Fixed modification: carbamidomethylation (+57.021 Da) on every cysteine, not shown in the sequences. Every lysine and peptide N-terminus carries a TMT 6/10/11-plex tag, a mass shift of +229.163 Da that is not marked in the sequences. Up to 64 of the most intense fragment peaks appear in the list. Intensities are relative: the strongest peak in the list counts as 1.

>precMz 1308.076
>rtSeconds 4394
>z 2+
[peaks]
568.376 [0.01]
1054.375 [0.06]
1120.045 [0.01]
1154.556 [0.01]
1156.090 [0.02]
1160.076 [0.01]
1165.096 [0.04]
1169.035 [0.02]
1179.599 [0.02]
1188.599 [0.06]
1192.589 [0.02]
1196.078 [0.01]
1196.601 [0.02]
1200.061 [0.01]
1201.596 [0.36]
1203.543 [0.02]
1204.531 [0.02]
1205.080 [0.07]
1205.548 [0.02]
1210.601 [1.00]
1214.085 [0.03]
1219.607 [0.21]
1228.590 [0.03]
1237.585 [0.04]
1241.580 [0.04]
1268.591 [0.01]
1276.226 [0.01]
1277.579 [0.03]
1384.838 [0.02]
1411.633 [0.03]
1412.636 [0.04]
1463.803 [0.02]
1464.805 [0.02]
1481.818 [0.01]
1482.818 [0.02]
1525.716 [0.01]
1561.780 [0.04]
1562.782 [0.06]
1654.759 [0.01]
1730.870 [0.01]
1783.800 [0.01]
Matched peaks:
y10: 1054.375
b8 isotope: 1562.782
b8: 1561.780
y11 isotope: 1412.636
y11: 1411.633
b8-H3PO4 isotope: 1464.805
b7: 1204.531
b8-H3PO4: 1463.803
b3-H3PO4: 568.376
Top candidate: RLS[Phospho]S[Phospho]EEIKPAGCCSAACT (60%)

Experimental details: The biological source of the sample is Plasmodium falciparum 3D7. Sample details: strain: 3D7 DiCre PP7-HA:loxP; material: schizonts (saponin-lysed parasite pellet); medium: RPMI 1640 with Albumax II in human erythrocytes; extract: SMOAC phosphopeptide enrichment, basic reversed-phase fractionation; tmt channels: vehicle (DMSO) vs rapamycin-induced PP7 disruption, 5 each; fraction: fraction 4. The digest was prepared with trypsin. Run on Orbitrap Eclipse, fragmented with CID.